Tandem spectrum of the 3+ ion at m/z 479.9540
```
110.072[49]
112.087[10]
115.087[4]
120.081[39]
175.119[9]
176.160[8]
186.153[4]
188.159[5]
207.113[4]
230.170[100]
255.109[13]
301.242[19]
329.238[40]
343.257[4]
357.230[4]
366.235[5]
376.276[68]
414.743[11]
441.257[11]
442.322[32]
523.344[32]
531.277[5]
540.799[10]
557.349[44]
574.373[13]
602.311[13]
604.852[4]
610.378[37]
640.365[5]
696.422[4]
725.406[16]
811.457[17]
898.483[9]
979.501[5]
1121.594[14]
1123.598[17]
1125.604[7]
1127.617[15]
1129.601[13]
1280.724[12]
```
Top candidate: [TMT6plex]-VIDRDSFK[TMT6plex]
Certainty: very strong
Mods: a TMT 6/10/11-plex tag on the N-terminus and a TMT 6/10/11-plex tag on K8
Formula: C59[13C]8H110N14[15N]2O18
Monoisotopic mass: 1436.8393 Da
Error: +0.6 ppm
Intensity explained: 68%
Bond coverage: 7 of 7
Source protein: cGMP-dependent protein kinase 1 (PRKG1, Q13976)
Measured neutral mass: 1436.840 Da
Peptide ends: one end was not made by the enzyme
Annotated peaks: imm. R-NH3 at 112.087 | imm. F at 120.081 | intact tag at 230.170 | a1 at 301.242 | b1 at 329.238 | b4++ at 357.230 | y1 at 376.276 | b5++ at 414.743 | y5++ at 441.257 | b2 at 442.322 | y2 at 523.344 | b3 at 557.349 | y3 at 610.378 | b4-NH3 at 696.422 | y4 at 725.406 | b5-NH3 at 811.457 | b6-NH3 at 898.483 | y6-NH3 at 979.501

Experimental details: Species of origin: Homo sapiens. Kinobeads competition pull-down with PARP inhibitors (olaparib, talazoparib, niraparib) in a lysate mix of human cell lines and placenta, in a 9-point dose-response with TMT quantification. The aim is to find kinase off-targets of each inhibitor. Sample conditions: material: lysate mix of HEK293, K-562, HepG2 cells and placenta; method: kinobeads pull-down, TMT labelled. Protein digestion was performed with trypsin.